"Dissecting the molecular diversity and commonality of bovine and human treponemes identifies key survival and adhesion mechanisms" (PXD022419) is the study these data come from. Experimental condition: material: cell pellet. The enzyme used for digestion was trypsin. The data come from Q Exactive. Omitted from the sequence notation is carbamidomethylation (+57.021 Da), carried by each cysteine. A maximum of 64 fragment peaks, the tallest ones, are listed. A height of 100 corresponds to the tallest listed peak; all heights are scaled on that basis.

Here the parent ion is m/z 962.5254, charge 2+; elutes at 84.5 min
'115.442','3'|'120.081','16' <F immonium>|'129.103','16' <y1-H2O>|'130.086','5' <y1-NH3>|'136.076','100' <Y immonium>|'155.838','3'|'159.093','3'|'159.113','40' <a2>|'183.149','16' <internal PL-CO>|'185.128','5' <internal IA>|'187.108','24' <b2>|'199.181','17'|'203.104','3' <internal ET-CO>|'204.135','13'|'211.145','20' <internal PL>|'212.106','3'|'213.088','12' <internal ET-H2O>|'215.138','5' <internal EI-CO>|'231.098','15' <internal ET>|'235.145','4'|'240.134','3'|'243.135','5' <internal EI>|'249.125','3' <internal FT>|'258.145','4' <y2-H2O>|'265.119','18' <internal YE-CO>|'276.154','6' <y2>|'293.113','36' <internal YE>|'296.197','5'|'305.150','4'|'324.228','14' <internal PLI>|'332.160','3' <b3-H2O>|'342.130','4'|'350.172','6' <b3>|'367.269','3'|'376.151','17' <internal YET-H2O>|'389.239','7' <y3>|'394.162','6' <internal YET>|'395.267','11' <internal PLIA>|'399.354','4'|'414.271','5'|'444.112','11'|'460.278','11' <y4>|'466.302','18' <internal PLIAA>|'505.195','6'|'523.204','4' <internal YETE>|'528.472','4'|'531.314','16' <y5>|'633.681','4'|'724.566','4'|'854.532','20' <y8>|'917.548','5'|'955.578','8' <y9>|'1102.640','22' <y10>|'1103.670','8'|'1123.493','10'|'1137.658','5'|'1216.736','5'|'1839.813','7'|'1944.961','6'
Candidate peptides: {"SVYETEIFTPLIAAIEK": 0.99}
Formula: C90H142N18O28; Precursor error: +6.3 ppm; Explained intensity: 78%; Cleavages seen: 9 of 16; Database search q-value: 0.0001; Residues the ladder does not order: S1-V2, E4-I7, P10-I12, E16-K17